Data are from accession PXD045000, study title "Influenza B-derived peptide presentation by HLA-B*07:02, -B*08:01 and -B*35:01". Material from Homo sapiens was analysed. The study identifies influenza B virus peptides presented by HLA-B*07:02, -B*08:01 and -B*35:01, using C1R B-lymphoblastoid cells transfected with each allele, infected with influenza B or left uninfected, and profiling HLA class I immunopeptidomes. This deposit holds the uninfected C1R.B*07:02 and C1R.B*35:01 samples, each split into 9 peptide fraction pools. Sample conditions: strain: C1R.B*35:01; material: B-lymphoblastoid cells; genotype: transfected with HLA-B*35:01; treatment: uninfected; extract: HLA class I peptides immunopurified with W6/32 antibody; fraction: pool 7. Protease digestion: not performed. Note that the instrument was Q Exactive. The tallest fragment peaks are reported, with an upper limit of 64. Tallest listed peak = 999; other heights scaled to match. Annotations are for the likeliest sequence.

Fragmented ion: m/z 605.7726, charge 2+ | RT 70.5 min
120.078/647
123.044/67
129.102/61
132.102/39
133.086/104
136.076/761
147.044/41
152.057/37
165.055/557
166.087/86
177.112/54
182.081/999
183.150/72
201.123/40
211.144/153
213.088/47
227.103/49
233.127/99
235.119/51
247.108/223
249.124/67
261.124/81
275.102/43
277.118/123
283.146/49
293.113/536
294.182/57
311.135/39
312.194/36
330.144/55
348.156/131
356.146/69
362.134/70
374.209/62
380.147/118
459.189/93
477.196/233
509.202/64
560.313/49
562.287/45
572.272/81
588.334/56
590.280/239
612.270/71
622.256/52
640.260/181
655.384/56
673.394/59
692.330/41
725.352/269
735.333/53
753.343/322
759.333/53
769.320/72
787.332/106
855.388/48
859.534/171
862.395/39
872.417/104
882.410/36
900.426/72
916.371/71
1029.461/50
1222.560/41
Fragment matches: 182.08 (y1 +Y); 211.14 (b2 +LP); 374.21 (b3 +Y); 590.28 (b5 +SE); 753.34 (b6 +Y); 900.43 (b7 +F); 1029.46 (b8 +E); 293.11 (y2-H2O); 572.27 (b5-H2O); 735.33 (b6-H2O); 882.41 (b7-H2O); 183.15 (a2); 562.29 (a5); 725.35 (a6); 872.42 (a7); 233.13 (PY-CO internal); 249.12 (FE-CO internal); 261.12 (PY internal); 277.12 (FE internal); 330.14 (PYS-H2O internal); 348.16 (PYS internal); 362.13 (YSE-H2O internal); 380.15 (YSE internal); 477.20 (PYSE internal); 640.26 (PYSEY internal); 787.33 (PYSEYF internal); 136.08 (immonium Y)
Proposed peptides:
- LPYSEYFEY (confidence 99%)
Modified residues: none
Molecular formula: C60H75N9O18
Bonds covered: 6 of 8
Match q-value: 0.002
Source protein: Histone deacetylase 3 (HDAC3, O15379)
Organism: Homo sapiens
Neutral mass: 1209.531 Da
Order not fixed by the main ion series: L1-P2, S4-E5